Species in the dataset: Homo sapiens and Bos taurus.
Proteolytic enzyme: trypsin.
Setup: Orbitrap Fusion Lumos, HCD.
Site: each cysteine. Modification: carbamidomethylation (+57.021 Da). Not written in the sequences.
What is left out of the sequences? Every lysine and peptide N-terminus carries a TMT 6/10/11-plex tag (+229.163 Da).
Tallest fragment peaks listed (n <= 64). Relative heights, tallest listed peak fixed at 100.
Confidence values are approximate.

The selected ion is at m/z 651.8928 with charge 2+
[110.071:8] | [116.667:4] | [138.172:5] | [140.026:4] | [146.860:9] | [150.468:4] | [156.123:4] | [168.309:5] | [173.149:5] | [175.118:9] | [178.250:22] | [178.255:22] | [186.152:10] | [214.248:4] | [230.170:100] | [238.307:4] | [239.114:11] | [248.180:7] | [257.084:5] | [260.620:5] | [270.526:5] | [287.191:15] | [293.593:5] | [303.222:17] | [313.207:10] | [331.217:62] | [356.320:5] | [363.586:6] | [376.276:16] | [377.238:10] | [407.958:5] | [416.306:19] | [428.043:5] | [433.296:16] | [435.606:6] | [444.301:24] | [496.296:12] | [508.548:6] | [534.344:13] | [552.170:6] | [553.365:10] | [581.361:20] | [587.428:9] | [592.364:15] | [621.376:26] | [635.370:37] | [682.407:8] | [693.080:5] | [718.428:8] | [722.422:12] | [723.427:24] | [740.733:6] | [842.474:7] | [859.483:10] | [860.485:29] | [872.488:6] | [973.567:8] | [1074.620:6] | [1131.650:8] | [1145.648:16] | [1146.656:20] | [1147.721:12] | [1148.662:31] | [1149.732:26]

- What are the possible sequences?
  TIHTSTGK
Probability: 99%

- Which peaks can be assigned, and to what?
  110.071 [Imm-H], 230.170 [whole tag], 303.222 [a1], 331.217 [b1], 376.276 [y1], 416.306 [a2], 433.296 [y2], 444.301 [b2], 534.344 [y3], 553.365 [a3], 581.361 [b3], 621.376 [y4], 682.407 [b4], 722.422 [y5], 859.483 [y6]

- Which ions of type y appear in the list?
  y1, y2, y3, y4, y5 and y6.

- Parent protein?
  Delta(14)-sterol reductase LBR (LBR, Q14739, Homo sapiens), residues 525 to 532 (shared; other genes: 1).

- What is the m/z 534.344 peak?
  Identity of m/z 534.344: y3 - the last 3 residues (TGK), charge 1+.

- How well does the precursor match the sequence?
  Theoretical m/z = 651.8927, thus error = +0.1 ppm.